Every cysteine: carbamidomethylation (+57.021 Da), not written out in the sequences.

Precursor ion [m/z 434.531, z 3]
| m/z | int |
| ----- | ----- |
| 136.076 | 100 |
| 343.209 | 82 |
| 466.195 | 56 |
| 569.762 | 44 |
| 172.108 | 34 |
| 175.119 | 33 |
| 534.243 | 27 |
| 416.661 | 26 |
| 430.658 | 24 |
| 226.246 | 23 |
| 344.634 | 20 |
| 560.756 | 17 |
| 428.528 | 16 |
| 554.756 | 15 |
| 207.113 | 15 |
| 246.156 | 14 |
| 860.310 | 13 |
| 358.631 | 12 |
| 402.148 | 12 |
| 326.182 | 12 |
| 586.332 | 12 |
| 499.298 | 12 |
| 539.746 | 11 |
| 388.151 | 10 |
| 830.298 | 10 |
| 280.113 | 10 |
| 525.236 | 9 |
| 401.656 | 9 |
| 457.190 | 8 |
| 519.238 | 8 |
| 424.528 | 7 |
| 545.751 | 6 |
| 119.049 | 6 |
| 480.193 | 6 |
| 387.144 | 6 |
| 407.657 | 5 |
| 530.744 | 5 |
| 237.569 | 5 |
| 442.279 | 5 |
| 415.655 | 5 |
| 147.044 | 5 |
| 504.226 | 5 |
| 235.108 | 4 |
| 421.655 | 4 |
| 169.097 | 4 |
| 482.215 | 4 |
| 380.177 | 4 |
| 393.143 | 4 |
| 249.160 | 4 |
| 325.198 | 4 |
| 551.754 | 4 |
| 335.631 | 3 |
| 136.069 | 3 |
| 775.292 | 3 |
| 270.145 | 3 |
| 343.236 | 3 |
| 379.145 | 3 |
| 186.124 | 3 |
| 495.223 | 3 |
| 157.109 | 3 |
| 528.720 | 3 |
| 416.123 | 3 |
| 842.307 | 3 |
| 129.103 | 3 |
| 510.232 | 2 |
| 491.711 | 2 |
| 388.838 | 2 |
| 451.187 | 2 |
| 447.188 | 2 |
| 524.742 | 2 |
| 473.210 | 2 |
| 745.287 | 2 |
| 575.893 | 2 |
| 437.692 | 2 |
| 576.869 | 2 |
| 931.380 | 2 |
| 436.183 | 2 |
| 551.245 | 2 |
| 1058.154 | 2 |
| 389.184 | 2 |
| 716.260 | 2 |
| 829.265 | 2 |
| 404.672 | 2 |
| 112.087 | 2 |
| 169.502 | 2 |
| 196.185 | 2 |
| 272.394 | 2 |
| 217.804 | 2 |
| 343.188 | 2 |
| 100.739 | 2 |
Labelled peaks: 175.119 (y(1) +R), 246.156 (y(2) +A), 343.209 (y(3) +P), 172.108 (y(3) 2+), 442.279 (y(4) +V), 499.298 (y(5) +G), 586.332 (y(6) +S), 534.243 (y(10) 2+), 569.762 (y(11) 2+ +A), 380.177 (y(11) 3+), 235.108 (b(2) +YA), 436.183 (b(4) +SN), 716.260 (b(6) +LE(+37.95)), 860.310 (b(8) +SG), 157.109 (y(1)-H2O), 325.198 (y(3)-H2O), 326.182 (y(3)-NH3), 482.215 (y(9)-NH3 2+), 525.236 (y(10)-H2O 2+), 560.756 (y(11)-H2O 2+), 842.307 (b(8)-H2O), 207.113 (a(2)), 428.528 (parent-H2O 3+), 169.097 (internal PA), 112.087 (immonium R-NH3), 136.076 (immonium Y)
Putative peptide: YASNLESGVPAR and a calcium ion in place of two protons (+37.947 Da), position not fixed by the fragments
P(correct): 90%

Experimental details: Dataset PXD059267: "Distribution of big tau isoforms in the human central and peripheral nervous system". Species of origin: Homo sapiens. The digesting enzyme was trypsin. Acquired on Orbitrap Exploris 480 with HCD.